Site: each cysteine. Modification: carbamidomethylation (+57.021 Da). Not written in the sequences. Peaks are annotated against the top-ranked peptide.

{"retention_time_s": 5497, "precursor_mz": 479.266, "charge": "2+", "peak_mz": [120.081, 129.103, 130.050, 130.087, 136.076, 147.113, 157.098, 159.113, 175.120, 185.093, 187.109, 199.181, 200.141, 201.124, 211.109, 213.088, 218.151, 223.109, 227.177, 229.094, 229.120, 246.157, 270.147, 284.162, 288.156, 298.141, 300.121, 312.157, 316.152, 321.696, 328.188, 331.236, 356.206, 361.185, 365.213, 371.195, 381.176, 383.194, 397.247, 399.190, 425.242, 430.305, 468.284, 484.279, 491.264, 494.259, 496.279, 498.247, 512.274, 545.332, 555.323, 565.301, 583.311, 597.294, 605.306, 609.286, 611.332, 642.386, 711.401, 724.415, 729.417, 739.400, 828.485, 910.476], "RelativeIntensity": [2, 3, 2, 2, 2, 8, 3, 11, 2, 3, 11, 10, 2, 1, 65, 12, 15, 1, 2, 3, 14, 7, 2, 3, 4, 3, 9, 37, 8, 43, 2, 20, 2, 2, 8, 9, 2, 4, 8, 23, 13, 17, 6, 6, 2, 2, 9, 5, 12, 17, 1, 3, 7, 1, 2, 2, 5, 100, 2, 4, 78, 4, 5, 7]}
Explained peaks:
147.113	y1
218.151	y2
331.236	y3
430.305	y4
545.332	y5
642.386	y6
321.696	y6 2+
729.417	y7
365.213	y7 2+
828.485	y8
130.050	b1
229.120	b2
316.152	b3
129.103	y1-H2O
130.087	y1-NH3
200.141	y2-H2O
711.401	y7-H2O
356.206	y7-H2O 2+
211.109	b2-H2O
298.141	b3-H2O
609.286	b6-H2O
201.124	a2
288.156	a3
157.098	internal-SP-CO
159.113	internal-VS-CO
185.093	internal-SP
187.109	internal-VS
213.088	internal-PD
284.162	internal-VSP
300.121	internal-SPD
312.157	internal-PDV
328.188	internal-DVI
399.190	internal-VSPD
425.242	internal-PDVI
496.279	internal-PDVIA
Shortlist:
1) [+42.0106]-SVSPDVIAK - 99%
Mods: acetylation on the N-terminus; Molecular formula: C42H72N10O15; Calculated monoisotopic mass: 956.5179 Da; Share of listed intensity explained: 82%; Bonds covered: 8 of 8; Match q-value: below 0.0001; Measured neutral mass: 956.517 Da; Order not fixed by the main ion series: none

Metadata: In terms of species, the sample is from Caenorhabditis elegans. The study asks how two protective Pseudomonas isolates from the natural C. elegans microbiota change the host proteome. Wild-type worms were raised on peptone-free medium plates with lawns of P. lurida MYb11, P. fluorescens MYb115 or the control E. coli OP50, and were harvested as young adults, with four biological replicates per diet. Sample details: material: whole body; genotype: wild type; treatment: Pseudomonas lurida MYb11; time: 12 h post L4 (young adult); medium: peptone-free medium plates. Proteins were digested with trypsin. Spectra from Orbitrap Fusion Lumos, fragmentation method HCD.